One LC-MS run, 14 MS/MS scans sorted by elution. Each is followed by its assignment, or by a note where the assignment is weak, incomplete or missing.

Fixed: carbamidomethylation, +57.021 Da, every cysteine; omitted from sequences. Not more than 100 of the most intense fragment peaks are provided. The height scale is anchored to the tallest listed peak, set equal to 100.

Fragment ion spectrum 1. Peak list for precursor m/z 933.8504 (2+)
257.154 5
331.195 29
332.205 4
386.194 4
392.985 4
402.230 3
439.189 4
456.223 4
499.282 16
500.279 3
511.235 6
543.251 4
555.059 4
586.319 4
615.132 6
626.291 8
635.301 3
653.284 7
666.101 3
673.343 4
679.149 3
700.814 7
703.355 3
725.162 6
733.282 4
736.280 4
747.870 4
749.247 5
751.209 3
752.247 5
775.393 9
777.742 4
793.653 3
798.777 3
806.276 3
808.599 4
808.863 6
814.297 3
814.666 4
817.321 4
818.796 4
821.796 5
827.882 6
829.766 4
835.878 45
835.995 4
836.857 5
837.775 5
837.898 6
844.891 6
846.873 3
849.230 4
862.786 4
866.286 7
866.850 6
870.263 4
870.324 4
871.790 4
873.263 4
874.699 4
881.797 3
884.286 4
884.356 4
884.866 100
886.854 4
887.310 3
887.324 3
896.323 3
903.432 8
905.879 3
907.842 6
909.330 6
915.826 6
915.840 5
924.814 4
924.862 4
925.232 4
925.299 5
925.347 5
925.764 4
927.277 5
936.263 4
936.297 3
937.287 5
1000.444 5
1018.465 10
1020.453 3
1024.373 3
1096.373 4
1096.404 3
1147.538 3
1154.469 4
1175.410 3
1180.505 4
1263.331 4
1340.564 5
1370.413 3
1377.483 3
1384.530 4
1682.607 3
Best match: GKAES(ph)S(ph)EDETSSPAPSK
Conf.: strong
Molecular formula: C68H113N19O38P2; Backbone bonds with an ion: 9 of 16; Protein match: Rab-interacting lysosomal protein (RILP, Q96NA2)
Peak assignments:
ion	m/z
y3	331.195
y4	402.230
y5	499.282
y6	586.319
y7	673.343
y9	903.432
y10	1018.465
b3	257.154
b4	386.194
b7	849.230
y10-H2O	1000.444
y16-H2O 2+	896.323
b8-H3PO4	866.286
b10-H3PO4	1096.373
p-H3PO4 2+	884.866
p-NH3 2+	925.347

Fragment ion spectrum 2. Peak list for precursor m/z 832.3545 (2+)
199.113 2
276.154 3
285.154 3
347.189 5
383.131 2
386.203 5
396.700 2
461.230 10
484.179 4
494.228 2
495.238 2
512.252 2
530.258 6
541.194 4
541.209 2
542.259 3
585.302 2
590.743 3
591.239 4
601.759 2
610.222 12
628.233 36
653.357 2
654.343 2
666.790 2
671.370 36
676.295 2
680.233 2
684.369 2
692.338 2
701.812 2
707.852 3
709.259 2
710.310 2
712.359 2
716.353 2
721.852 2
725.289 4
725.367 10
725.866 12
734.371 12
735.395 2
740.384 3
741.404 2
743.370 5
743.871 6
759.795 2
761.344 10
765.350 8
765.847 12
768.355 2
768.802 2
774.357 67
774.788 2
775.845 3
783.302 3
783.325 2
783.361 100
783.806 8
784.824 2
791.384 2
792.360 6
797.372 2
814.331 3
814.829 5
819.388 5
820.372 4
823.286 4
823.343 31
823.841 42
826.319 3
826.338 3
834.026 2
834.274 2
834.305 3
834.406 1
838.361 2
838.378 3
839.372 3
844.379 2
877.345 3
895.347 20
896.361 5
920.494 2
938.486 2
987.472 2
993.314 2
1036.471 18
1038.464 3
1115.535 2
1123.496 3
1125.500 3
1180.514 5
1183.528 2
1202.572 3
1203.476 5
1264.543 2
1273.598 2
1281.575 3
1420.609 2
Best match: KS(ph)STGSPTS(ph)PLNAEK
Conf.: moderate
Runners-up: KSS(ph)TGSPTS(ph)PLNAEK (very weak)
Protein match: Myosin light chain kinase, smooth muscle (MYLK, Q15746)
Peak assignments for the first candidate:
ion	m/z
y2	276.154
y3	347.189
y4	461.230
y6	671.370
y7	838.378
y9	1036.471
y10	1123.496
y11	1180.514
y12	1281.575
b3	383.131
b4	484.179
b5	541.209
b6	628.233
b7	725.289
b8	826.338
b9	993.314
b11	1203.476
y6-H2O	653.357
y6-NH3	654.343
y7-H3PO4	740.384
y7-H2O	820.372
y9-H3PO4	938.486
y12-NH3	1264.543
y13-NH3 2+	676.295
y14-NH3 2+	759.795
b3-H3PO4	285.154
b4-H3PO4	386.203
b6-H3PO4	530.258
b6-H2O	610.222
b9-H3PO4	895.347
b14-H3PO4 2+	710.310
p-H3PO4 2+	783.361
p-H2O 2+	823.343
p-NH3 2+	823.841

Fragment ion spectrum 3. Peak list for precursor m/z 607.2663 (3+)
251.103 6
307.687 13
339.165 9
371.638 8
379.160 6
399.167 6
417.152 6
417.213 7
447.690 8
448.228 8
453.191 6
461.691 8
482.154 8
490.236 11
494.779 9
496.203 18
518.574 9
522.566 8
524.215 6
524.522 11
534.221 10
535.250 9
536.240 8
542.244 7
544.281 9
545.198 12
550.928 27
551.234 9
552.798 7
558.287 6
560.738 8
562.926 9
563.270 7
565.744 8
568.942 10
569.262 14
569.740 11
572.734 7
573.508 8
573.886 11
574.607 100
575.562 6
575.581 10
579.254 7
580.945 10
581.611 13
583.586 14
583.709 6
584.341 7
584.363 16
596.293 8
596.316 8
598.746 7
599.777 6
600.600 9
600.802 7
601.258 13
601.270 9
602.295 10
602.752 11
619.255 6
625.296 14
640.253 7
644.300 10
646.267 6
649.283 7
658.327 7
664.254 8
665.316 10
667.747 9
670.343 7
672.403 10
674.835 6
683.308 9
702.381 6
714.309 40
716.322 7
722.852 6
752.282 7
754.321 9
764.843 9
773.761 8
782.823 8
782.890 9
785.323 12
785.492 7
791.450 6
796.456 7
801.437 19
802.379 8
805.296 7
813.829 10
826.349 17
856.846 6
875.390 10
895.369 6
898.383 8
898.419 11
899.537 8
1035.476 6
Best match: APSHMSSSHS(ph)FPQLAR
Conf.: strong
Molecular formula: C74H115N24O26PS; Backbone bonds with an ion: 7 of 15; Protein match: Angiomotin-like protein 2 (AMOTL2, Q9Y2J4)
Peak assignments:
ion	m/z
y5	584.341
y7	898.419
y8	1035.476
y12 2+	714.309
y14 2+	826.349
y15 3+	583.586
b8	785.323
b9 2+	461.691
b10 2+	545.198
y12-H3PO4 2+	665.316
b10-H3PO4 2+	496.203
b11-H3PO4 2+	569.740
p-H3PO4 3+	574.607
p-H2O 3+	601.270
int PSHM	453.191

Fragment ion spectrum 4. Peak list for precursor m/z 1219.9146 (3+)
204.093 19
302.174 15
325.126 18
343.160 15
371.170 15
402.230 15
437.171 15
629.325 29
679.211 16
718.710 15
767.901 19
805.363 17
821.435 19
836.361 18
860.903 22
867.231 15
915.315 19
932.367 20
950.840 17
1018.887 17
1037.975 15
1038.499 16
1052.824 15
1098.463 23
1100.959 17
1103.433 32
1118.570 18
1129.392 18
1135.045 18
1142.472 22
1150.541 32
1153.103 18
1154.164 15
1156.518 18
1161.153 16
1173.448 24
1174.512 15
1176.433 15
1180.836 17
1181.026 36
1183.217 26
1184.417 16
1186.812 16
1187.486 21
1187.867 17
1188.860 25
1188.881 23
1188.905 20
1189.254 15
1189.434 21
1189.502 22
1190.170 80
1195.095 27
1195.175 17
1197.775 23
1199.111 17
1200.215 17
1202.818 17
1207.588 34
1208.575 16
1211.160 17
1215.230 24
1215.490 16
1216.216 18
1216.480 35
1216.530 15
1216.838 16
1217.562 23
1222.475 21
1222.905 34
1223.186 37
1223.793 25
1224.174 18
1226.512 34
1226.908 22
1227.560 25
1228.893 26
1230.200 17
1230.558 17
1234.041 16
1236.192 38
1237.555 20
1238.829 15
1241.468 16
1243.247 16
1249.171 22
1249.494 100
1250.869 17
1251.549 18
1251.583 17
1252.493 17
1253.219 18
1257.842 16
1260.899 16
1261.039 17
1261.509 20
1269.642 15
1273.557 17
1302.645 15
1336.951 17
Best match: no peptide assigned

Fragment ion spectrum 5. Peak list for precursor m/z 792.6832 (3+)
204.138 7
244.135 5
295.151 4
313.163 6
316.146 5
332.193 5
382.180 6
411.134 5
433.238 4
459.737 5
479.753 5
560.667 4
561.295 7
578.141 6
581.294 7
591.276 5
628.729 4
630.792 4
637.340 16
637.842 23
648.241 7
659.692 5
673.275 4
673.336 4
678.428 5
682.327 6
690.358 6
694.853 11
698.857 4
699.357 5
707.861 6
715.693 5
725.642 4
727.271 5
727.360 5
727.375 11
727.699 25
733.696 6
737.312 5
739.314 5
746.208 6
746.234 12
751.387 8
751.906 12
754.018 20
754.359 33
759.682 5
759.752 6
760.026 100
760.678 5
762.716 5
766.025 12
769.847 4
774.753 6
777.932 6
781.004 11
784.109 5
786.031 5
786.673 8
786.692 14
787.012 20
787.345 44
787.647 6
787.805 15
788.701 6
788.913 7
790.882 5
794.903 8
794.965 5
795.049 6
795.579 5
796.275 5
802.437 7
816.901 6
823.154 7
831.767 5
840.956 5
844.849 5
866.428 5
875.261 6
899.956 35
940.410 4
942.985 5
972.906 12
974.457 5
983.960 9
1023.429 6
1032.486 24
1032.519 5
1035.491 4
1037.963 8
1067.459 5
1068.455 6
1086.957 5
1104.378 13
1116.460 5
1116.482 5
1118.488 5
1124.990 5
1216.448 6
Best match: RSS(ph)S(ph)PAELDLKDDLQQTQGK
Conf.: weak
Runners-up: RS(ph)SS(ph)PAELDLKDDLQQTQGK (weak)
Protein match: Ral GTPase-activating protein subunit alpha-2 (RALGAPA2, Q2PPJ7)
Peak assignments for the first candidate:
ion	m/z
y2	204.138
y3	332.193
y4	433.238
y5	561.295
y7	802.437
y9	1032.486
y11 2+	637.340
y12 2+	694.853
y13 2+	751.387
y16 2+	899.956
b2	244.135
b3	411.134
b4	578.141
b6	746.234
b7	875.261
b10	1216.448
b13 2+	787.805
b18 2+	1086.957
y17-H2O 2+	974.457
b3-H3PO4	313.163
b6-H3PO4	648.241
b10-H3PO4	1118.488
b18-H3PO4 2+	1037.963
p-H3PO4 3+	760.026
p-H2O 3+	786.692
p-NH3 3+	787.012
y11 2+ M+1	637.842
p-NH3 3+ M+1	787.345

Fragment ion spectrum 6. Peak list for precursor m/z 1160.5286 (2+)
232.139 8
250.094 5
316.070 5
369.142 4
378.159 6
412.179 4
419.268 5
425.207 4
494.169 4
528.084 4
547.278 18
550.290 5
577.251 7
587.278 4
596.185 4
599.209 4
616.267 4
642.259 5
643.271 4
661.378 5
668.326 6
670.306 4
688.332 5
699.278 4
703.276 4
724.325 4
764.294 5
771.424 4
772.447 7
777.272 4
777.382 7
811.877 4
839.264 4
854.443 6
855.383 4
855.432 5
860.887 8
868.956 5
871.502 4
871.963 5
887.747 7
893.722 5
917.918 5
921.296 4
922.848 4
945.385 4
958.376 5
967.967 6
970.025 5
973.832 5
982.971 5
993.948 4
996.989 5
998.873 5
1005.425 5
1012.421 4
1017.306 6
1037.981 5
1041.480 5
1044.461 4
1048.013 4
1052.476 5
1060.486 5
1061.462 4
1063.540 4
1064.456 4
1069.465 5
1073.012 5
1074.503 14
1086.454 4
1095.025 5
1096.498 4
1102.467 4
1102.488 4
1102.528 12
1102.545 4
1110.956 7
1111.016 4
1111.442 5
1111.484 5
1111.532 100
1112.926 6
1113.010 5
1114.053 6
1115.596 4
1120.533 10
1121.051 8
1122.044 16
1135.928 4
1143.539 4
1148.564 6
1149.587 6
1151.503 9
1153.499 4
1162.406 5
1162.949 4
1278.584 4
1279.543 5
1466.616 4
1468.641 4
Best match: TEQELPRPQS(ph)PSDLDSLDGR
Conf.: strong
Molecular formula: C92H151N28O40P; Backbone bonds with an ion: 5 of 19; Protein match: Atrophin-1 (ATN1, P54259)
Peak assignments:
ion	m/z
y2	232.139
y5	547.278
y10	1074.503
y13	1466.616
y14 2+	811.877
b7	854.443
y11-H3PO4	1143.539
b10-H3PO4	1148.564
b19-H2O 2+	1064.456
p-H3PO4 2+	1111.532
p-H2O 2+	1151.503

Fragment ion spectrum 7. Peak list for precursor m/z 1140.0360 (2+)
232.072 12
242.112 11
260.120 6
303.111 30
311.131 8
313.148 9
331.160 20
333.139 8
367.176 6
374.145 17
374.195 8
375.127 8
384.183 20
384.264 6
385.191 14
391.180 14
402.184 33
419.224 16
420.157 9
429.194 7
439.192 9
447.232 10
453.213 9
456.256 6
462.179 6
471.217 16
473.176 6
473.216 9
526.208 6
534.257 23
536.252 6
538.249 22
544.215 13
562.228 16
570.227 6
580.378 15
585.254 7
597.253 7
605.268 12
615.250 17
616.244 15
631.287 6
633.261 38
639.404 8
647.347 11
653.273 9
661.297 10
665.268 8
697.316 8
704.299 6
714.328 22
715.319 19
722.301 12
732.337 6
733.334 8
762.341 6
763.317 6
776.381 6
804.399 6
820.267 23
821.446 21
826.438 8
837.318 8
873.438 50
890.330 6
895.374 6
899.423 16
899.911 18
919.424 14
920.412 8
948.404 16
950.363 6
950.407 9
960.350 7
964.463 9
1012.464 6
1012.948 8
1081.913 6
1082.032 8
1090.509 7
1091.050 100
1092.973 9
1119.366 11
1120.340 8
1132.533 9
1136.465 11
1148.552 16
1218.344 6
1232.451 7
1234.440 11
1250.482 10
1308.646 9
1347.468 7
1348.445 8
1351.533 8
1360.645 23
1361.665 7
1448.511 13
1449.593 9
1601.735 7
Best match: VGVKPVGS(ph)DPDFQPELSGAGSR
Conf.: very strong
Molecular formula: C95H152N27O36P; Backbone bonds with an ion: 12 of 21; Protein match: Thioredoxin-like protein 1 (TXNL1, O43396)
Peak assignments:
ion	m/z
y5	447.232
y6	534.257
y7	647.347
y8	776.381
y9	873.438
y11	1148.552
y13	1360.645
y18 2+	948.404
y19 2+	1012.464
y21 2+	1090.509
b4	384.264
b6	580.378
b8	804.399
b9	919.424
y16-H3PO4	1601.735
y18-H3PO4 2+	899.423
b9-H3PO4	821.446
b12-NH3 2+	631.287
b13-H3PO4	1308.646
p-H3PO4 2+	1091.050

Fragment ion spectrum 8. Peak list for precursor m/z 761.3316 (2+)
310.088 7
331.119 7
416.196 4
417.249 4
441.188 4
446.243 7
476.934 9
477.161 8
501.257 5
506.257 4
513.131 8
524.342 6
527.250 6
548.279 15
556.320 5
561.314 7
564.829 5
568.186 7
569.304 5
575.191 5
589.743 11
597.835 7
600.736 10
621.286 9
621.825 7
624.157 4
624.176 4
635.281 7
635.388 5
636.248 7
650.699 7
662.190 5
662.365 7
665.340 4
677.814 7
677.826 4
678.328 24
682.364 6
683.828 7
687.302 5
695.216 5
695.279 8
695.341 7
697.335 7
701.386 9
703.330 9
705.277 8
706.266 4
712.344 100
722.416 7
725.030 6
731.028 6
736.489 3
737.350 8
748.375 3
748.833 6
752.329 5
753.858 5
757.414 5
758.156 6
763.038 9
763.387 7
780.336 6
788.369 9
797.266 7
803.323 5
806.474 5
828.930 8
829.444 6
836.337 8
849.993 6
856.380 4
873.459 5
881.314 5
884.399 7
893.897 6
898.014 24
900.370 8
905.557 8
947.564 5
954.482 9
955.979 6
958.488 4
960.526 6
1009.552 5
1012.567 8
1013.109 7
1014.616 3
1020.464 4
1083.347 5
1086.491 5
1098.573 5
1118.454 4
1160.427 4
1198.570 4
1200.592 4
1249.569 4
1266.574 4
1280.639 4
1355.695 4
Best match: unidentified

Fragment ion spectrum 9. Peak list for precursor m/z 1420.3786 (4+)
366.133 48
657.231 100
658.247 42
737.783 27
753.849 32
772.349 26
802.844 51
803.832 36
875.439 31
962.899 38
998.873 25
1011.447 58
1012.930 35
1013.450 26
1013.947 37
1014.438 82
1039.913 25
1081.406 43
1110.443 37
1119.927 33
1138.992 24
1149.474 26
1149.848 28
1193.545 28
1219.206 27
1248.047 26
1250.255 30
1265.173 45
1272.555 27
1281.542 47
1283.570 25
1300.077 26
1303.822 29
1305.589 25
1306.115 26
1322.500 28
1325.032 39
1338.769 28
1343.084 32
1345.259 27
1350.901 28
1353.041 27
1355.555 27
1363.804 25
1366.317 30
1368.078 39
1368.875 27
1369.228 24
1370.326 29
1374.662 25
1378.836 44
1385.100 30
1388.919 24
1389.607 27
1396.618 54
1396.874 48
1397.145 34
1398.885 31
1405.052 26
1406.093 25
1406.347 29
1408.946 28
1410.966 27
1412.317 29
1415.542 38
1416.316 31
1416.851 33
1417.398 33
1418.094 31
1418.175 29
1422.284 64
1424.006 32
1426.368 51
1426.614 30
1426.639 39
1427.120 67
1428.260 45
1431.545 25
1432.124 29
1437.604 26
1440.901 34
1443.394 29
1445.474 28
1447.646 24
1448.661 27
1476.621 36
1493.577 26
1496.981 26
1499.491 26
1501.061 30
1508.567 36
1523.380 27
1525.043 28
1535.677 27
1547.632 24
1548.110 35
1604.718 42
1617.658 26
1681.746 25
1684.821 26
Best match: none found

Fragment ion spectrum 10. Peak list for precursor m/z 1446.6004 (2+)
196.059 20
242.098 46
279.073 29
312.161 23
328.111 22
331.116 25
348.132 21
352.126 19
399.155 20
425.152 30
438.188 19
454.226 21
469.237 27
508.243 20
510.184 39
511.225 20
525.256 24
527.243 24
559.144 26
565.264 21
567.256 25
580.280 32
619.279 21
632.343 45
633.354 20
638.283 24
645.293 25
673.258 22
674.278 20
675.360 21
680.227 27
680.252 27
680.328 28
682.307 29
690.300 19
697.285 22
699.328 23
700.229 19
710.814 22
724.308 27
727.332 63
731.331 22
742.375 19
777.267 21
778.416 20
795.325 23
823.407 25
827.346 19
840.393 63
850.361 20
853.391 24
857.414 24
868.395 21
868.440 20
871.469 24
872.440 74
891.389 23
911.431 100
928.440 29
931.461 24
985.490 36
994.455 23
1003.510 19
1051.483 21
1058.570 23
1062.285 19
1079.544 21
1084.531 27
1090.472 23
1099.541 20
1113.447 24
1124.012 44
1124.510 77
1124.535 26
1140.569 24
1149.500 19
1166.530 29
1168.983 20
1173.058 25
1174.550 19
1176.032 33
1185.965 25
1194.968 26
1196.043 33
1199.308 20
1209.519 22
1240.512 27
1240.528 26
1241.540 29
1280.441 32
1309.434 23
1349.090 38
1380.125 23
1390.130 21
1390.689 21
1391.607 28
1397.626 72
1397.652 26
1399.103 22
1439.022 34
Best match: AKDPDAELACS(ph)MQYDDQELEQLSR
Conf.: moderate
Runners-up: AKDPDAELACSMQYDDQELEQLS(ph)R (very weak)
Protein match: Lateral signaling target protein 2 homolog (ZFYVE28, Q9HCC9)
Peak assignments for the first candidate:
ion	m/z
y5	632.343
b5	527.243
b7	727.332
b8	840.393
b9	911.431
y8-NH3	985.490
y9-H2O	1099.541
y21-H3PO4 2+	1240.528
b6-H2O	580.280
a7	699.328
p-H3PO4 2+	1397.626

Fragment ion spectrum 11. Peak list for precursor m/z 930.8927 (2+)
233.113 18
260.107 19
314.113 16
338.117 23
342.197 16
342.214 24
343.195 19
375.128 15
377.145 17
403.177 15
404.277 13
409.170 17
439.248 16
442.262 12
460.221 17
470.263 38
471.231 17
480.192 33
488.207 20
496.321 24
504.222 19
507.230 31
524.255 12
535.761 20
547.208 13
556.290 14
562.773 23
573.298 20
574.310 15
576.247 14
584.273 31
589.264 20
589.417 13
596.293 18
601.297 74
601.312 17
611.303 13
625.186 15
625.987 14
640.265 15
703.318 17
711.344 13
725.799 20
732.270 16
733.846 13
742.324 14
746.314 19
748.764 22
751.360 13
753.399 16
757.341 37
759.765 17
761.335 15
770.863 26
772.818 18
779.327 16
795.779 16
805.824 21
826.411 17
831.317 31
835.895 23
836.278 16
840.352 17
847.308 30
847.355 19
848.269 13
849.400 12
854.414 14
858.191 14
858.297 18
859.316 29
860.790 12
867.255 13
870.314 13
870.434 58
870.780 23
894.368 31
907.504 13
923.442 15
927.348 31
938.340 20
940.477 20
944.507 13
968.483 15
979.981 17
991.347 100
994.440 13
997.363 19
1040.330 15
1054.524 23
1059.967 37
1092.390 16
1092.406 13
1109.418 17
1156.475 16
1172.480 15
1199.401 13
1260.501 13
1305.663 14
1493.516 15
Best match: ILDQMPATPSS(ph)PM(ox)YVD
Conf.: strong
Molecular formula: C77H122N17O30PS2; Backbone bonds with an ion: 8 of 15; Protein match: Dual specificity mitogen-activated protein kinase kinase 4 (MAP2K4, P45985)
Peak assignments:
ion	m/z
y2	233.113
y5	640.265
y8	991.347
y9	1092.390
y11	1260.501
b3	342.197
b4	470.263
b5	601.297
b8	870.434
b10	1054.524
y8-CH4SO	927.348
b5-NH3	584.273
a4	442.262

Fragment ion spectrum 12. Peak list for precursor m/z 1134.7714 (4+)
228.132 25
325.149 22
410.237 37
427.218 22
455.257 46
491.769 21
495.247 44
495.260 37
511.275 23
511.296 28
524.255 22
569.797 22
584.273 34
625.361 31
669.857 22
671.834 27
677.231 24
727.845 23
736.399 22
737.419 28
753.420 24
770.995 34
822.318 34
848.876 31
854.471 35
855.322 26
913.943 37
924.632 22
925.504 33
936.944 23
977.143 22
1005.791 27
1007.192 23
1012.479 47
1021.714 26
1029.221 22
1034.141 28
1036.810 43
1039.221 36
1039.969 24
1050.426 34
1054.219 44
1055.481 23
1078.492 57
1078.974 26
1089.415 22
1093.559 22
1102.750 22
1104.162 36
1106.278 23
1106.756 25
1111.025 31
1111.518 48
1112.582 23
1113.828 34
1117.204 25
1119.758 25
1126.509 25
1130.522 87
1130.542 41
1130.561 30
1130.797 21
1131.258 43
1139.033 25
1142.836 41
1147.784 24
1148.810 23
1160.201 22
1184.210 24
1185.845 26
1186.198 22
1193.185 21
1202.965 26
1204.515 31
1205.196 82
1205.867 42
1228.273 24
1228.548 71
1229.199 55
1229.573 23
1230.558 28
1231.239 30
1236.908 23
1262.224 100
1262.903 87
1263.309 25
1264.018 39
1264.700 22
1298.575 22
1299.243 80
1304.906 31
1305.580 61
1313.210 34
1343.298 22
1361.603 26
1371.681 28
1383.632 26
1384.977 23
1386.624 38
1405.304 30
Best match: no peptide assigned

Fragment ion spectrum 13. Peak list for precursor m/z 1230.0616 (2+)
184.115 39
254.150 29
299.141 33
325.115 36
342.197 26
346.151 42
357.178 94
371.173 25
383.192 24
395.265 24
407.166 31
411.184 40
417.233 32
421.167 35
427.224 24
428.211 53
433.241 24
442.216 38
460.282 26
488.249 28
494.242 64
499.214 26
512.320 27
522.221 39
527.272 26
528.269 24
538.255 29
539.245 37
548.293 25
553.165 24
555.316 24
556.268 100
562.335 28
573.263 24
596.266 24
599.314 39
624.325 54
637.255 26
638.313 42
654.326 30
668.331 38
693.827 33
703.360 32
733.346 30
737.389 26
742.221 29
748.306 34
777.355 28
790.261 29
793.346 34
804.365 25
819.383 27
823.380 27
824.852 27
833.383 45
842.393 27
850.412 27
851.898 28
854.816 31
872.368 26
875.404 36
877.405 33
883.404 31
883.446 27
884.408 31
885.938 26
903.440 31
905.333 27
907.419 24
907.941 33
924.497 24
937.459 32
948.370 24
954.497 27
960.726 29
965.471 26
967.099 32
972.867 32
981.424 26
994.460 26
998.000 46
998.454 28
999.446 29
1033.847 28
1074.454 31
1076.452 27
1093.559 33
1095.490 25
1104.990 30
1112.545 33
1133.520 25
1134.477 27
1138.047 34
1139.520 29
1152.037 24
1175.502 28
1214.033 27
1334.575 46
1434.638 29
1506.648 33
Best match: LNEAQPSTIATSM(ox)RDS(ph)LIDSLT
Conf.: very weak
Runners-up: LNEAQPSTIATS(ph)M(ox)RDSLIDSLT (very weak); LNEAQPSTIAT(ph)SM(ox)RDSLIDSLT (very weak)
Peak assignments for the first candidate:
ion	m/z
y5	548.293
y12	1434.638
b3	357.178
b4	428.211
b5	556.268
b9	954.497
y15-NH3 2+	851.898
y17-H3PO4 2+	903.440
b4-NH3	411.184
b5-H2O	538.255
b5-NH3	539.245
b8-H2O	823.380
b9-NH3	937.459
b20-H2O 2+	1104.990

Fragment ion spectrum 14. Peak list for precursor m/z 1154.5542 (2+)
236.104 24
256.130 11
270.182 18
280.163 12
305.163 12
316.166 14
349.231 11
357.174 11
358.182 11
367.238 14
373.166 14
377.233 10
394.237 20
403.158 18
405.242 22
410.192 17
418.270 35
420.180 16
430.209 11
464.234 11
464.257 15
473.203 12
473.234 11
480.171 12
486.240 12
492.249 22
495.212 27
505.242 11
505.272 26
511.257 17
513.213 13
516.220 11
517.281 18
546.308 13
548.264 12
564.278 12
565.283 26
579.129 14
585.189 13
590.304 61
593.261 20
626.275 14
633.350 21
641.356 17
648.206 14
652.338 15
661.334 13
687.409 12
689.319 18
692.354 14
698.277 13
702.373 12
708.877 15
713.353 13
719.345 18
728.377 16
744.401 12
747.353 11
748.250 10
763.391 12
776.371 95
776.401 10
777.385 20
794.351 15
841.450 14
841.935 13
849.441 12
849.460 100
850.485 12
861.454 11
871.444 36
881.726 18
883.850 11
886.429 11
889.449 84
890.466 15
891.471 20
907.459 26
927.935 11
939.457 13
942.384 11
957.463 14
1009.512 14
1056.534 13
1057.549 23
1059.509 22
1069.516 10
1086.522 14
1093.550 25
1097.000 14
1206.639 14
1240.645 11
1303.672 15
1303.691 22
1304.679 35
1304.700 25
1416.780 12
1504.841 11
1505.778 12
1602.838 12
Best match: DLQSS(ph)PPSLPLGFLGEGDAVTK
Conf.: weak
Runners-up: DLQS(ph)SPPSLPLGFLGEGDAVTK (very weak)
Protein match: Transcription factor SOX-13 (SOX13, Q9UN79)
Peak assignments for the first candidate:
ion	m/z
y4	418.270
y6	590.304
y7	719.345
y8	776.371
y9	889.449
y11	1093.550
y12	1206.639
y13	1303.691
y13 2+	652.338
y14	1416.780
y14 2+	708.877
y17 2+	849.460
b3	357.174
y9-H2O	871.444
b8-H3PO4	794.351
b9-H3PO4	907.459
y13 M+1	1304.700

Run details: The sample under study is from Homo sapiens. The proteins underwent trypsin digestion. Instrument for these spectra: autoflex.